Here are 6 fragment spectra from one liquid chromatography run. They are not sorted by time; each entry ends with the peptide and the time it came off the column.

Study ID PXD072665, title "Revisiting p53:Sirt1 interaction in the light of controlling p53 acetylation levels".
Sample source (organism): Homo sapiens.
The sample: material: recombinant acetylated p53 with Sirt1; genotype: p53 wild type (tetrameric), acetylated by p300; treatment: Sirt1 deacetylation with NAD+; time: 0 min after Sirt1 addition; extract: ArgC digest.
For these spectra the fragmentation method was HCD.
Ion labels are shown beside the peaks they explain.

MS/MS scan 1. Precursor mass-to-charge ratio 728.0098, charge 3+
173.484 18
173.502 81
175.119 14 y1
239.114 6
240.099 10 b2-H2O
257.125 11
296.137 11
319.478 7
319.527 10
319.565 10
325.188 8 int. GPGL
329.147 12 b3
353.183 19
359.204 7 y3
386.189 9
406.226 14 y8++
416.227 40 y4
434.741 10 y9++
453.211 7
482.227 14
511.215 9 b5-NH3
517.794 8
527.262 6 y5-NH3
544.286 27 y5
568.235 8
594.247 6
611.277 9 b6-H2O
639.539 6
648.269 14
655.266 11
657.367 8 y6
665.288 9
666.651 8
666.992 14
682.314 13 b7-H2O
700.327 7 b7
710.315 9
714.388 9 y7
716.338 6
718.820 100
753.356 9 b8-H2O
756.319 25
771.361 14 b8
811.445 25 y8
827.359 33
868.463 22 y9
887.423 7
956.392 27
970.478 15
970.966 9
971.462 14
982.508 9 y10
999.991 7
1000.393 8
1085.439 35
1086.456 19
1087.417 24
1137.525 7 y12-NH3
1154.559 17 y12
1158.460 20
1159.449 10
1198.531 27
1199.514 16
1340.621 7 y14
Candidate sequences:
#1 QEAQATAAAGEGDNGPGLQGPSR [99%]
Elution time: 43.6 minutes

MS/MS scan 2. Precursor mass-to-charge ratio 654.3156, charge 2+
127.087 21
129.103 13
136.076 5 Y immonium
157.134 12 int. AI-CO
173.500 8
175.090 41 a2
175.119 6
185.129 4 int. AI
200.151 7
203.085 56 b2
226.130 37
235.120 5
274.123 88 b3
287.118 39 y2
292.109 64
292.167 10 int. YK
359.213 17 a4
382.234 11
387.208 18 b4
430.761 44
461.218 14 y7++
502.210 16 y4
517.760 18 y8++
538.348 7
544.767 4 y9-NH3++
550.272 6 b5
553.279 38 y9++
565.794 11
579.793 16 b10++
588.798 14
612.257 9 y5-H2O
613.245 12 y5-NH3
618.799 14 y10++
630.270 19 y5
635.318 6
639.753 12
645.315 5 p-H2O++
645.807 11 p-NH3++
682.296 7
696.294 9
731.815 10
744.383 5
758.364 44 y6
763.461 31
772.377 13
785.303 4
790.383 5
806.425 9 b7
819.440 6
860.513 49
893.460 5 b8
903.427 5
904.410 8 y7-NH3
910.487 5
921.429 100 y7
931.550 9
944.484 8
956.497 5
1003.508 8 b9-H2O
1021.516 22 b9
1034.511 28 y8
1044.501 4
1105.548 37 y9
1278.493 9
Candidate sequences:
#1 AMAIYKQSQHM [99%]
Elution time: 45.1 minutes

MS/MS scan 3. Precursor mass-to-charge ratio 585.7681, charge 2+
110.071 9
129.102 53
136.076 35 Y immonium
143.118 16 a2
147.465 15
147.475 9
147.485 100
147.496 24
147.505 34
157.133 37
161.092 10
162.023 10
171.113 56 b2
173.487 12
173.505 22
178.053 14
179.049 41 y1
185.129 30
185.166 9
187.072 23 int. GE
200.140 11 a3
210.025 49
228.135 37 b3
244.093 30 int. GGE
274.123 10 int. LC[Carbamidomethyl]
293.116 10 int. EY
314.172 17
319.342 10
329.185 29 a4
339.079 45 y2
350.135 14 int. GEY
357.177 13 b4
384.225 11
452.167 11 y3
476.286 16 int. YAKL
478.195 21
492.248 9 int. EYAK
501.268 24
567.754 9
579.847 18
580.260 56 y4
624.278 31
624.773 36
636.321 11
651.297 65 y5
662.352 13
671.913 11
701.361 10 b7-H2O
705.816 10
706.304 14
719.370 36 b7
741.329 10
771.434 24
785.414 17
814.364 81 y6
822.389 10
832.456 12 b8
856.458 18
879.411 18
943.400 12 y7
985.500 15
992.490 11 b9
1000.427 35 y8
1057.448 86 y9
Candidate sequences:
#1 LGGEYAKLC[Carbamidomethyl]C[Carbamidomethyl] [99%]
Elution time: 47.1 minutes

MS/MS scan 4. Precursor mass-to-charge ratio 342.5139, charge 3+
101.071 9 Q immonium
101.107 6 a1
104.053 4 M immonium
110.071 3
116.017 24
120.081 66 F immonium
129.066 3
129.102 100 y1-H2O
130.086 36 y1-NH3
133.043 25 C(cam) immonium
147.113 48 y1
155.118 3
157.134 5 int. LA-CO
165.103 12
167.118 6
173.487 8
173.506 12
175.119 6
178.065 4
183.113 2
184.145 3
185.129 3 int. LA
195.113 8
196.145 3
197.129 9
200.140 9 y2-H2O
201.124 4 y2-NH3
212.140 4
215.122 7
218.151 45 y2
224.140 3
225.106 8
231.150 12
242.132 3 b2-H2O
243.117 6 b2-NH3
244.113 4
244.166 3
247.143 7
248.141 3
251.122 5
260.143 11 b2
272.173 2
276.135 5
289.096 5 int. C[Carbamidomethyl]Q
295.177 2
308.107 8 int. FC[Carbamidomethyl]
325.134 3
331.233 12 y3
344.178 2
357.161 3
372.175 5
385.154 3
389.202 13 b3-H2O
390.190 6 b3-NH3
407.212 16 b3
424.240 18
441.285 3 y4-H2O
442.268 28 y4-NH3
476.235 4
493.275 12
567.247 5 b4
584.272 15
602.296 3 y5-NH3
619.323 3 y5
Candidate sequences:
#1 KMFC[Carbamidomethyl]QLAK [99%]
Elution time: 43.9 minutes

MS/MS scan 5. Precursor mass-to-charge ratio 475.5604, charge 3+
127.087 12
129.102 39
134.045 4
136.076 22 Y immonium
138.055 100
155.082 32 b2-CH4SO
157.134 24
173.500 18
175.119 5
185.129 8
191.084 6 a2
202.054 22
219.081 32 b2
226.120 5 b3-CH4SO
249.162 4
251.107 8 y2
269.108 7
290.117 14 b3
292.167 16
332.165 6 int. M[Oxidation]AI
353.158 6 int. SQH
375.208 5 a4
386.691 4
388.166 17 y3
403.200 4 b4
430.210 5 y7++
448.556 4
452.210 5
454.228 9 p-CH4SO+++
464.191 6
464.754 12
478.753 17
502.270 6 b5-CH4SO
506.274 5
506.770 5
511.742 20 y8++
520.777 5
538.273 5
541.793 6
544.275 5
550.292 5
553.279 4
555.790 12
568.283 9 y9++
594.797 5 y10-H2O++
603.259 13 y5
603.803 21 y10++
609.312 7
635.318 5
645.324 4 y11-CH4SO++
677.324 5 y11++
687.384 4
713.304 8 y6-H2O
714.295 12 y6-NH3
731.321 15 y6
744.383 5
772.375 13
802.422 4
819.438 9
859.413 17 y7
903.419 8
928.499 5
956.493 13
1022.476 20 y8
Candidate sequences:
#1 AM[Oxidation]AIYKQSQHMT [99%]
Elution time: 40.7 minutes

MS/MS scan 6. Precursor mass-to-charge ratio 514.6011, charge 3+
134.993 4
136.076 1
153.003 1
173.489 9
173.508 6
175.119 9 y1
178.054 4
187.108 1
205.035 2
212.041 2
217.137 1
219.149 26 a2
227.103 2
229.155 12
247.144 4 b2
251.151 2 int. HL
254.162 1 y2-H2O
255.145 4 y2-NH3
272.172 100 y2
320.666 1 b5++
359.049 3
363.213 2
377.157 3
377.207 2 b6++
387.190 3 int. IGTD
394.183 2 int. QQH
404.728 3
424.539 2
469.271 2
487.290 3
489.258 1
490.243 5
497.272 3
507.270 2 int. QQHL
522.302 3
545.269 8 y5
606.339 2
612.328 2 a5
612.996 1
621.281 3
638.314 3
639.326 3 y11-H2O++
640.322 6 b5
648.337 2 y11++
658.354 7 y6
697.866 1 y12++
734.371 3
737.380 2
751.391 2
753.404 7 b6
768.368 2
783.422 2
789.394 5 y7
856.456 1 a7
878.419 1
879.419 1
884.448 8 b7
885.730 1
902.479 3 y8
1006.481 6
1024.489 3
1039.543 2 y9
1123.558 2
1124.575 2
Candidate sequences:
#1 FVQQHLMIGTDPR [99%]
Elution time: 49.6 minutes